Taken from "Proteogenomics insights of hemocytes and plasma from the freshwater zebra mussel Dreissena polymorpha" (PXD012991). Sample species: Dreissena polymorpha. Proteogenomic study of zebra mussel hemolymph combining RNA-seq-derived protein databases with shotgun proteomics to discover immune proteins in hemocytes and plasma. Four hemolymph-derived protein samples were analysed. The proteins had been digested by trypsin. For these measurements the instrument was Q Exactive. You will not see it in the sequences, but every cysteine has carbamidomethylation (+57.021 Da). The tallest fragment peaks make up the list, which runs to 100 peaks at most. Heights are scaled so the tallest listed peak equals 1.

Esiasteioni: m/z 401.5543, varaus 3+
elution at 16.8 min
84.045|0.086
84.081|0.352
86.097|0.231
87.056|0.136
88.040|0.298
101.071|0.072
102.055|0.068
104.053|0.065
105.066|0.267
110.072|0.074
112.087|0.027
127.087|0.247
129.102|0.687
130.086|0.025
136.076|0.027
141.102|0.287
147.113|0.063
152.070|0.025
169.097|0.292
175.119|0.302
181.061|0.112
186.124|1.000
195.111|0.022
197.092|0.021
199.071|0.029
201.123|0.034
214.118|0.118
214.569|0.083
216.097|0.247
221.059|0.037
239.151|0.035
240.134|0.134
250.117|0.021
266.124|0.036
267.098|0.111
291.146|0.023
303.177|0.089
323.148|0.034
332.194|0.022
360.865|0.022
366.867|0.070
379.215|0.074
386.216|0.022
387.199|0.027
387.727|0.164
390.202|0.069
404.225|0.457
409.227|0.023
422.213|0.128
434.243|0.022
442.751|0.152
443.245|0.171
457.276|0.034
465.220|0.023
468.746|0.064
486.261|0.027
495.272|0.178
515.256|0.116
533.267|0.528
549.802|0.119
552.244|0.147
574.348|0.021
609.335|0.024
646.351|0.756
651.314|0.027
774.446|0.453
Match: NVSQKLETQR, 99%
Modifications: none | Precursor mass error: -0.4 ppm | Bonds covered: 7 of 9 | Observed mass: 1201.641 Da | Order not fixed by the main ion series: N1-V2, S3-Q4
Marked peaks: 175.119 y1, 303.177 y2, 404.225 y3, 533.267 y4, 646.351 y5, 774.446 y6, 387.727 y6 2+, 495.272 y8 2+, 214.118 b2, 386.216 y3-H2O, 387.199 y3-NH3, 515.256 y4-H2O, 379.215 y6-NH3 2+, 442.751 y7-H2O 2+, 443.245 y7-NH3 2+, 486.261 y8-H2O 2+, 197.092 b2-NH3, 87.056 a1, 186.124 a2, 216.097 int(SQ), 457.276 int(SQKL), 84.045 imm E-H2O, 84.081 imm K-NH3, 86.097 imm L/I, 101.071 imm Q, 102.055 imm E, 112.087 imm R-NH3